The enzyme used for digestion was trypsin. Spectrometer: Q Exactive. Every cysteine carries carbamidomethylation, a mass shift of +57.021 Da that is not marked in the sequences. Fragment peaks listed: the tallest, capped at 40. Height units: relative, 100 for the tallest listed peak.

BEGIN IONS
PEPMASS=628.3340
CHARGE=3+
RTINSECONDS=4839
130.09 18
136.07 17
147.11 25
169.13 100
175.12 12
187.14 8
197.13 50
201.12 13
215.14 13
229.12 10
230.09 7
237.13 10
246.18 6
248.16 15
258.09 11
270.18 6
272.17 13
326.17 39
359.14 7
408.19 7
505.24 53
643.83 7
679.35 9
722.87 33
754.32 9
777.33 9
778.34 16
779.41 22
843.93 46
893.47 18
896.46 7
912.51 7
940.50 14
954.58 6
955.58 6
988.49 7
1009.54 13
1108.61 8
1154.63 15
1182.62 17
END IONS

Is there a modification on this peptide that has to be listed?
No.

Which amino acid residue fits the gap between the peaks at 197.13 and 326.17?
Observed 129.04, residue mass 129.04, matched to glutamate (E).

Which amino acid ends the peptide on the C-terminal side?
Lysine, written K.

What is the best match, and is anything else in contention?
PVEISAAARPICIPCTK, 99%

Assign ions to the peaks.
- 130.09: y1-17
- 147.11: y1
- 169.13: a2
- 197.13: b2
- 201.12: int. IS
- 229.12: int. VE
- 230.09: int. PC-28
- 248.16: y2
- 258.09: int. PC
- 326.17: b3
- 359.14: int. PCT
- 408.19: y3
- 505.24: y4
- 643.83: y11^2
- 679.35: y12^2
- 722.87: y13^2
- 779.41: y14^2
- 843.93: y15^2
- 893.47: y16^2
- 988.49: y8

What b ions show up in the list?
b2 and b3.

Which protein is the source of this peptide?
C3/C5 convertase (LOC115594248, A0A671VIF6), residues 580 to 596.

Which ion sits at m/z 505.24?
Identity of m/z 505.24: y4 - the last 4 residues (PCTK), charge 1+.

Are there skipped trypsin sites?
None present.